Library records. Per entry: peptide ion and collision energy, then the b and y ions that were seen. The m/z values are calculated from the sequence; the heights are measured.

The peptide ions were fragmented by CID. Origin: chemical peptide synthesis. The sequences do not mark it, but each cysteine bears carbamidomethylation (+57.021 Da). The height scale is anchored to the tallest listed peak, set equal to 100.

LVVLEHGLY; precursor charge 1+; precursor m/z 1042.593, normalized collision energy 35
489.246	25	y4
554.355	4	b5
618.288	6	y5
691.414	32	b6
731.372	11	y6
748.435	48	b7
830.441	10	y7
861.519	100	b8

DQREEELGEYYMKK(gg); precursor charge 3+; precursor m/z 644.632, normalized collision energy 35
244.093	2	b2
260.649	3	y3++
261.156	12	y1
342.181	6	y4++
389.251	18	y2
394.164	3	b6++
400.194	4	b3
423.713	25	y5++
450.707	12	b7++
479.217	27	b8++
488.234	5	y6++
516.745	19	y7++
520.291	64	y3
529.237	10	b4
543.739	34	b9++
573.287	11	y8++
625.270	100	b10++
658.279	6	b5
683.354	94	y4
702.329	2	y10++
706.802	17	b11++
766.851	2	y11++
772.322	9	b12++
787.322	24	b6
836.370	9	b13++
844.901	6	y12++
846.418	58	y5
900.406	32	b7
957.427	14	b8
975.460	9	y6
1032.482	17	y7
1086.470	32	b9
1249.533	7	b10
1412.596	2	b11
1543.637	2	b12

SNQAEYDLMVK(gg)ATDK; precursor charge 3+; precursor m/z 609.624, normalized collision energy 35
202.082	7	b2
262.140	3	y2
330.141	7	b3
338.685	7	y5++
363.187	6	y3
388.219	5	y6++
401.178	6	b4
434.225	12	y4
453.739	13	y7++
510.281	12	y8++
530.221	5	b5
567.795	8	y9++
649.326	20	y10++
676.362	19	y5
693.284	3	b6
697.324	4	b11++
713.848	31	y11++
732.843	2	b12++
749.366	100	y12++
775.431	16	y6
783.367	3	b13++
808.311	8	b7
813.396	39	y13++
840.880	5	b14++
870.417	1	y14++
906.471	6	y7
921.395	4	b8
1019.555	2	y8
1052.435	3	b9
1134.582	2	y9
1151.504	1	b10

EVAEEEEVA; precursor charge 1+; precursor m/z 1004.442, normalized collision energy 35
558.241	4	b5
687.283	11	b6
705.294	3	y6
776.331	2	y7
816.326	30	b7
915.394	100	b8

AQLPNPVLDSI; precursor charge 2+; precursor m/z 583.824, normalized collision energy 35
200.103	14	b2
219.134	19	y2
313.187	26	b3
334.161	29	y3
410.240	12	b4
447.245	74	y4
524.283	95	b5
546.313	7	y5
621.336	2	b6
643.366	95	y6
720.404	100	b7
757.409	2	y7
833.488	100	b8
854.462	64	y8
948.515	33	b9
967.546	2	y9
1035.547	21	b10

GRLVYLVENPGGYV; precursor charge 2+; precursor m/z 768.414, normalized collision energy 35
281.150	3	y2
426.282	5	b4
492.245	47	y5
571.322	2	b10++
589.346	11	b5
599.833	4	b11++
606.288	18	y6
628.343	9	b12++
702.430	26	b6
709.875	100	b13++
735.331	23	y7
739.904	11	y13++
801.498	40	b7
834.399	14	y8
930.541	27	b8
947.483	8	y9
1044.584	60	b9
1110.547	7	y10
1198.658	5	b11
1255.679	10	b12

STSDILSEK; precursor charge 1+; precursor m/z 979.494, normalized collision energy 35
363.187	40	y3
391.146	11	b4
476.271	60	y4
504.230	19	b5
589.356	100	y5
617.314	13	b6
704.346	24	b7
791.415	21	y7
833.389	14	b8
892.462	2	y8

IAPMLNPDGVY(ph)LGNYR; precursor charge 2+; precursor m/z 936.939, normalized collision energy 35
413.222	2	b4
509.247	3	y4
526.306	4	b5
617.269	1	y10++
622.331	3	y5
640.349	10	b6
674.290	2	y11++
796.352	1	y13++
844.879	100	y14++
852.428	3	b8
865.360	8	y6
880.397	2	y15++
909.450	2	b9
964.429	1	y7
1008.518	4	b10
1021.450	10	y8
1136.477	3	y9
1233.530	35	y10
1251.548	2	b11
1347.573	10	y11
1460.657	3	y12